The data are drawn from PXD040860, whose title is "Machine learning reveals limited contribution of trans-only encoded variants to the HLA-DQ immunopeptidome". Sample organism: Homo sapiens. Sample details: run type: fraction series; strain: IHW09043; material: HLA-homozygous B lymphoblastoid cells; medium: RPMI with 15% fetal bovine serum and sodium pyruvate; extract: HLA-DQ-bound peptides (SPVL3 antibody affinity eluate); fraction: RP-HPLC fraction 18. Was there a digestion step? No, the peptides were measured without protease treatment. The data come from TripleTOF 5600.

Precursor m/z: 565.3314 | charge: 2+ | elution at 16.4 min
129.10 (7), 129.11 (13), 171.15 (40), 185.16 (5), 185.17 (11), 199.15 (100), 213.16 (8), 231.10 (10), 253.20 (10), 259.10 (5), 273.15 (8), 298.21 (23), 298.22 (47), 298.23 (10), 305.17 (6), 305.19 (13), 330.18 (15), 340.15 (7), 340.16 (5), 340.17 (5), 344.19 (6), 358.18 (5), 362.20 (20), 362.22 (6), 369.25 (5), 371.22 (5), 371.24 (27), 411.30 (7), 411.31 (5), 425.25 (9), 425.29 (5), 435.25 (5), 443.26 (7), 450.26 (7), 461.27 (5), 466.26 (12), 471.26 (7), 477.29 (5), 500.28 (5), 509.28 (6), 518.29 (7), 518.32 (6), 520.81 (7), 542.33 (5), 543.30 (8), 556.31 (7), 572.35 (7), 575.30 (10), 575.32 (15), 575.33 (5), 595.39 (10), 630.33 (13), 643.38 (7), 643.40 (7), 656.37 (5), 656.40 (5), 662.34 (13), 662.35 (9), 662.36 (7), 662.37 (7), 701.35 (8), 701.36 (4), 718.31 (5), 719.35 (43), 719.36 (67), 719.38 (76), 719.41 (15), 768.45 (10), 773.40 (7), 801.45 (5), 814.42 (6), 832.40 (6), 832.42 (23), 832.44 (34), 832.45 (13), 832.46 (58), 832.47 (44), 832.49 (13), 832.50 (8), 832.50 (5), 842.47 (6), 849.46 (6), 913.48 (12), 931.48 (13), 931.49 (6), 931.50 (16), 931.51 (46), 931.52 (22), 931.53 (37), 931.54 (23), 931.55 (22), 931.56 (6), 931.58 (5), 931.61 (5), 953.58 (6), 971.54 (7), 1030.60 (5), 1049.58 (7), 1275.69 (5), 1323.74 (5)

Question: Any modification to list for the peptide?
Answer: No, none.

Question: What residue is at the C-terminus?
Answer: A, alanine.

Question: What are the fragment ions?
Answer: y3+ (305.19), y4+ (362.20), y5+ (461.27), y6+ (518.29), y7+ (575.32), y8+ (662.35), y9+ (719.36), y10+ (832.46), y11+ (931.52), y11++ (466.26), y12+ (1030.60), b2+ (199.15), b3+ (298.22), b4+ (411.30), b9+ (768.45), b11+ (953.58), b11++ (477.29), b12++ (520.81), y4-H2O+ (344.19), y5-H2O+ (443.26), y6-H2O+ (500.28), y9-H2O+ (701.36), a2+ (171.15)

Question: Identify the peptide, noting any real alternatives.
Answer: {"VVVLGSGGVGKSA": "99%"}